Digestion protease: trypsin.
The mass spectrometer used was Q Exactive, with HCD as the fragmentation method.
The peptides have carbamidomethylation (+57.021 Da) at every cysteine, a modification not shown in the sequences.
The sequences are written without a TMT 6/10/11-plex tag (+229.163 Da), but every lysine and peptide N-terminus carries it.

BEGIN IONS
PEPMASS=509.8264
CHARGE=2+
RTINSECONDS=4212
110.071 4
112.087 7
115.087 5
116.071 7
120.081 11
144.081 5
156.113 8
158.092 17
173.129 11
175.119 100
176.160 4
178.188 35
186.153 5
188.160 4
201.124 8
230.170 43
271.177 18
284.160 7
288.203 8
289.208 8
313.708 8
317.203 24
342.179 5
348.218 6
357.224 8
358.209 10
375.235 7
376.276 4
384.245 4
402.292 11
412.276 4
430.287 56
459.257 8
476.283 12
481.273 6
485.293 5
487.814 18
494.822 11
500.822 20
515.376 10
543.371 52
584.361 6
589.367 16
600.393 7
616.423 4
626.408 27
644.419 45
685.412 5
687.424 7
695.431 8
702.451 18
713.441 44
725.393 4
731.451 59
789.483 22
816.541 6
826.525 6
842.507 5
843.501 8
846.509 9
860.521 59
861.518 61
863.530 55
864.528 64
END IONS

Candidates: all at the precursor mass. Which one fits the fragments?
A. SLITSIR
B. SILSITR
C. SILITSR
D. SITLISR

Best fit: A
For the b and y ions, the match counts are 11 for A, 7 for B, 7 for C and 7 for D.

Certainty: 0.95
Ions assigned: imm(R-NH3) = 112.087; y1-NH3 = 158.092; internal SI-CO = 173.129; y1 = 175.119; internal SI = 201.124; intact tag = 230.170; y2-NH3 = 271.177; y2 = 288.203; a1 = 289.208; b1 = 317.203; y3-H2O = 357.224; y3-NH3 = 358.209; y3 = 375.235; a2 = 402.292; b2-H2O = 412.276; b2 = 430.287; y4-NH3 = 459.257; y4 = 476.283; parent-H2O++ = 500.822; a3 = 515.376; b3 = 543.371; y5 = 589.367; a4 = 616.423; b4-H2O = 626.408; b4 = 644.419; y6 = 702.451; b5-H2O = 713.441; b5 = 731.451; b6-H2O = 826.525